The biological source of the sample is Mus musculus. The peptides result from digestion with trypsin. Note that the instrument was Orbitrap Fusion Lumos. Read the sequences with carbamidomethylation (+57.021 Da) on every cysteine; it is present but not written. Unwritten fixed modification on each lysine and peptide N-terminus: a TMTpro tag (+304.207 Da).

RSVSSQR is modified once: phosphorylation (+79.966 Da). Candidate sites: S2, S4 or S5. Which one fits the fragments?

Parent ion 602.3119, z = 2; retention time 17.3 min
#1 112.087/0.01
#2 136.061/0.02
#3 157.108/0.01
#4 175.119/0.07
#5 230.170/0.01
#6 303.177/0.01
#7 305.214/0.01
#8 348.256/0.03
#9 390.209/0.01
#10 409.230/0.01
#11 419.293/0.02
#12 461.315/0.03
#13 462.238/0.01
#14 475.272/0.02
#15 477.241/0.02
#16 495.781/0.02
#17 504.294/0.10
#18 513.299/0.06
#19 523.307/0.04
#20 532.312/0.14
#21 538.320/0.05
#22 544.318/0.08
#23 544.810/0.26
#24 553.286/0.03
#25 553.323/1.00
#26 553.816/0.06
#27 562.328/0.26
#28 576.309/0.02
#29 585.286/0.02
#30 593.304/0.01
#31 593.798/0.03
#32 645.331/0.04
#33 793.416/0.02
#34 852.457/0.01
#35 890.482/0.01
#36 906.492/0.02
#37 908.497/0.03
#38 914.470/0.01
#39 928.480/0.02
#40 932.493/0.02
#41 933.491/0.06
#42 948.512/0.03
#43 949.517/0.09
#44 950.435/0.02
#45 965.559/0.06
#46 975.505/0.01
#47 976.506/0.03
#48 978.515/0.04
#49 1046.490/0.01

The fragment evidence, y4 at 477.241 and y5 at 576.309, agrees with S2 but not with S4. Supporting ion data: y3 at 390.209, y4 at 477.241 and y5 at 576.309. Fit: S2, not S5. Result: site S2, RS(+79.97)VSSQR.

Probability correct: 99%
Marked peaks:
112.087	immonium R-NH3
157.108	y1-H2O
175.119	y1
303.177	y2
305.214	tag ion
390.209	y3
461.315	b1
477.241	y4
553.323	precursor-H3PO4++
576.309	y5
593.304	precursor-H2O++
593.798	precursor-NH3++
645.331	y6-H3PO4